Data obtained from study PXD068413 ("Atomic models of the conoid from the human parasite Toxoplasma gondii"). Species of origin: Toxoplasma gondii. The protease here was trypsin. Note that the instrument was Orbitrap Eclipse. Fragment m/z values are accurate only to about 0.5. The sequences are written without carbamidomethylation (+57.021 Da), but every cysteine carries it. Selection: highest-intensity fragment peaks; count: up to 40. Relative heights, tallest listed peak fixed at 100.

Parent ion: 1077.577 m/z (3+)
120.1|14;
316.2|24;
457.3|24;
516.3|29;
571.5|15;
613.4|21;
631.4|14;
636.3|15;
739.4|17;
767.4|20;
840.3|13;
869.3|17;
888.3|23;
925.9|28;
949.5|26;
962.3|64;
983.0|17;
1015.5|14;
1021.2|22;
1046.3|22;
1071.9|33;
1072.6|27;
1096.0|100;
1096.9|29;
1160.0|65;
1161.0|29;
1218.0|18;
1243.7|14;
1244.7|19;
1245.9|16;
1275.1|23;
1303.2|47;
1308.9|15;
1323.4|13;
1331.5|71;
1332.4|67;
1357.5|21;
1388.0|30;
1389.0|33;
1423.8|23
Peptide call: LGNTALGGGGDKPAVPQLVVDEVVVVDDGRQR
Confidence: 90%
PTMs: none
Chemical formula: C138H232N42O47
Monoisotopic mass: 3229.7055 Da
Bonds covered: 12 of 31
Protein match: Uncharacterized protein (TGME49_295420, A0A125YIK6)
Organism: Toxoplasma gondii
Order not fixed by the main ion series: L1-G2, G10-D11, P13-V15, P16-Q17, L18-D27, G29-R32
Marked peaks:
y5²⁺: 316.2
b5: 457.3
y4: 516.3
y5-H2O: 613.4
y5: 631.4
y11²⁺ or y17-NH3³⁺: 636.3
b17²⁺: 767.4
y27³⁺: 925.9
y28³⁺: 949.5
y17²⁺: 962.3
y29³⁺: 983.0
y30³⁺: 1021.2
precursor-H2O³⁺: 1071.9
y20²⁺: 1096.0
y21²⁺: 1160.0
y23²⁺: 1245.9
b15: 1308.9
y26²⁺: 1331.5
y27²⁺: 1388.0
y28²⁺: 1423.8